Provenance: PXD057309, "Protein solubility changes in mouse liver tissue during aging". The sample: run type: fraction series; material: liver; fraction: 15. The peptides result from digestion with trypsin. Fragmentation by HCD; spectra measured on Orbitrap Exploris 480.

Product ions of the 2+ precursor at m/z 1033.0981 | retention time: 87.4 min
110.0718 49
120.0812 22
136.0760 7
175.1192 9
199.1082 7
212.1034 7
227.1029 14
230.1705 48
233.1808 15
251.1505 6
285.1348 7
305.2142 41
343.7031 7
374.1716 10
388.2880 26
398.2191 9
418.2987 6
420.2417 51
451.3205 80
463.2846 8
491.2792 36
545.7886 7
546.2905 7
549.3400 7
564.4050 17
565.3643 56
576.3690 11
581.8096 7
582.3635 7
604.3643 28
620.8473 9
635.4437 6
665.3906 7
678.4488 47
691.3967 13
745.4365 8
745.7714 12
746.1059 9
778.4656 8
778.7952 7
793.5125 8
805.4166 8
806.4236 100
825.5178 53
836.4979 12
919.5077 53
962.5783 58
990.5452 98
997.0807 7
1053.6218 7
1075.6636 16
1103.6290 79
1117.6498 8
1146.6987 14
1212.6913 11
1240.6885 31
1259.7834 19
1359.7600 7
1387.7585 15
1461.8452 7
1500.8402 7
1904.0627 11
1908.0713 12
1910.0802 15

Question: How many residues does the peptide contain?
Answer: Residue count: 13.

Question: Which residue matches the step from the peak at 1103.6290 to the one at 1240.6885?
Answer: With a residue mass of 137.0589, histidine (H) matches the gap of 137.0595.

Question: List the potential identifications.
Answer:
1. [TMTpro]-DALSDLALHFLNK[TMTpro] (fairly confident)

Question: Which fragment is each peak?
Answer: {"806.4236": "b5", "990.5452": "b7", "451.3205": "y1", "1103.6290": "b8", "962.5783": "y5", "565.3643": "y2", "825.5178": "y4", "919.5077": "b6", "420.2417": "b1", "110.0718": "imm(H)", "678.4488": "y3", "305.2142": "tag ion", "491.2792": "b2", "1240.6885": "b9", "604.3643": "b3", "120.0812": "imm(F)", "1259.7834": "y8", "1075.6636": "y6", "1387.7585": "b10", "1146.6987": "y7", "691.3967": "b4", "576.3690": "a3", "1212.6913": "a9", "620.8473": "b9^2+", "398.2191": "int. LHF", "463.2846": "a2", "285.1348": "int. HF", "1359.7600": "a10", "1461.8452": "y10", "1500.8402": "b11", "251.1505": "int. LH"}

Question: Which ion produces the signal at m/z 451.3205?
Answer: The ion observed at m/z 451.3205 is y1. It represents the last residue (K), charge 1+.

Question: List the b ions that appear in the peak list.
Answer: b1, b2, b3, b4, b5, b6, b7, b8, b9, b10 and b11.

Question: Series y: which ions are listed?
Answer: y1, y2, y3, y4, y5, y6, y7, y8 and y10.